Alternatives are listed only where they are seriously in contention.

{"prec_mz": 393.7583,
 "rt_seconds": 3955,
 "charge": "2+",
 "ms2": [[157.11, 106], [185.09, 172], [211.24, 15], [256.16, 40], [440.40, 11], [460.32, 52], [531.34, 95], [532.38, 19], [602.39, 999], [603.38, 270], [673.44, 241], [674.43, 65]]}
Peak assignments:
  460.32 y4
  531.34 y5
  602.39 y6
  673.44 y7
  185.09 b2
  256.16 b3
  440.40 b5
  157.11 a2
  532.38 y5+i
  603.38 y6+i
  674.43 y7+i
Peptide: IAAALSIK - firm, 99%
Modifications: none
Molecular formula: C36H67N9O10
Error: +1.2 ppm
Cleavages seen: 5 of 7
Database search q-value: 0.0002
Neutral mass: 785.502 Da

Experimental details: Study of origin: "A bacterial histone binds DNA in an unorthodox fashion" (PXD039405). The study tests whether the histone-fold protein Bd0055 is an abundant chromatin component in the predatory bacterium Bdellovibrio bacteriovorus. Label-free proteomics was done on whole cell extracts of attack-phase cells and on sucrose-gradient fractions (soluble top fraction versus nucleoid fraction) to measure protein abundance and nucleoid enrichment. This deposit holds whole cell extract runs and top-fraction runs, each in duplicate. Sample conditions: organism: Bdellovibrio bacteriovorus; material: cells; extract: sucrose gradient top fraction (soluble cytosolic proteins); method: LTQ Orbitrap Velos, CID, 120 min stepped gradient. Protein digestion was performed with trypsin. Fragmentation type: CID. Fragments were measured at unit resolution, so match them within 0.5 m/z.